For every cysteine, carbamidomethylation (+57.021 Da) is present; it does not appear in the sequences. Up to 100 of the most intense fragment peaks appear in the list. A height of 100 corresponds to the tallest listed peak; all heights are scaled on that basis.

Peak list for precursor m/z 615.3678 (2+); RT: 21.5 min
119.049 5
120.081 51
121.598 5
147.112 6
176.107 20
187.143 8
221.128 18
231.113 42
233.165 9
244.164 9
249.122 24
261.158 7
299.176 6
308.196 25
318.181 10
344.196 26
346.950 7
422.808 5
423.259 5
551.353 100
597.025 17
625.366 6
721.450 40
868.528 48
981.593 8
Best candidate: FTLFGLPPLPK
ID confidence: 99%
PTMs: none; Formula: C63H96N12O13; Calculated mass: 1228.7220 Da; Matched intensity: 74%; Backbone bonds with an ion: 5 of 10; Source protein: Heat shock 70 kDa protein, mitochondrial (mhsp70, Q8I0H7); Position in protein: 480-490; Neutral mass: 1228.721 Da; Order taken from the database: F1-T2, F4-L6, P7-L9
Fragment ions:
- F immonium, 120.081
- y1, 147.112
- a2, 221.128
- b2-18, 231.113
- int LF-28, 233.165
- y2, 244.164
- b2, 249.122
- int LF, 261.158
- int LPP, 308.196
- int LFG, 318.181
- b3-18, 344.196
- y5, 551.353
- y8, 868.528

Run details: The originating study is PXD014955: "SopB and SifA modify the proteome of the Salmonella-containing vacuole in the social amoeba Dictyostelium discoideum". Species in the dataset: Dictyostelium discoideum and Salmonella enterica subsp. enterica serovar Typhimurium str. 14028S. Conditions of this sample: fraction: gel slice 2. enzyme=trypsin. The mass spectrometer used was Q Exactive, with HCD as the fragmentation method.